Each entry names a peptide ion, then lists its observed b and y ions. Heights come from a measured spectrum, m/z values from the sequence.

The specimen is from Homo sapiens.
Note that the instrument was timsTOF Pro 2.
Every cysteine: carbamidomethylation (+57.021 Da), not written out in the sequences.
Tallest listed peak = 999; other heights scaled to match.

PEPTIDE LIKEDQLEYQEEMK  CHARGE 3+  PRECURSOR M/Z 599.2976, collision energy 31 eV
332.652	407	y5++
364.203	999	b6++
420.745	934	b7++
485.266	744	b8++
536.238	467	y4
599.340	706	b5
664.297	966	y5
727.398	570	b6
827.360	348	y6
956.403	657	y7
969.525	451	b8
1069.487	565	y8

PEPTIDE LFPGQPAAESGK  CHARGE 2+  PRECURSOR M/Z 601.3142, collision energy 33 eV
420.209	865	y4
491.246	624	y5
562.283	518	y6
659.336	999	y7
787.394	500	y8
844.416	555	y9
941.469	606	y10
998.494	324	b10

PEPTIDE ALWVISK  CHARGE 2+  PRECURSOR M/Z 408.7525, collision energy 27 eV
234.145	999	y2
347.229	725	y3
371.208	622	b3
446.297	639	y4
632.377	548	y5
745.461	519	y6

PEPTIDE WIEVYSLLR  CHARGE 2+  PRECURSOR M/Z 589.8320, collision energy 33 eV
300.171	999	b2
528.282	327	b4
651.382	559	y5
750.451	666	y6
879.493	434	y7

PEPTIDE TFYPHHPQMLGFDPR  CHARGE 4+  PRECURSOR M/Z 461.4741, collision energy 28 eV
272.172	678	y2
412.187	317	b3
504.738	999	b8++
509.239	356	b4
534.267	779	y4
591.289	862	y5
646.298	497	b5
655.311	473	b11++
783.357	731	b6
1008.469	453	b8

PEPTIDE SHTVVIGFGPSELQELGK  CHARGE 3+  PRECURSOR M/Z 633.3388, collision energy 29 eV
317.218	463	y3
347.698	708	b7++
425.214	410	b4
446.261	631	y4
500.769	901	y9++
524.283	999	b5
529.280	414	y10++
574.320	354	y5
602.814	547	y11++
637.367	291	b6
687.404	680	y6
687.867	543	y13++
694.388	333	b7
816.446	354	y7
841.457	641	b8
898.478	375	b9
903.478	414	y8
1000.531	480	y9
1057.552	438	y10
1082.563	252	b11
1211.605	270	b12

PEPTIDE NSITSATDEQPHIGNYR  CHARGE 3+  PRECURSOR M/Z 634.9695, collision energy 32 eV
202.082	504	b2
315.166	733	b3
416.214	652	b4
509.247	676	y4
557.275	999	y9++
622.331	766	y5
665.313	776	y11++
700.831	366	y12++
744.347	699	y13++
794.871	780	y14++
851.413	785	y15++
856.442	461	y7
1329.618	438	y11

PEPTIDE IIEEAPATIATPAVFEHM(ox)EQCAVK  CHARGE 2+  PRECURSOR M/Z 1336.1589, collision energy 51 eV
556.298	945	b5
825.435	503	b8
938.519	469	b9
1009.556	999	b10
1110.604	938	b11
1561.714	496	y13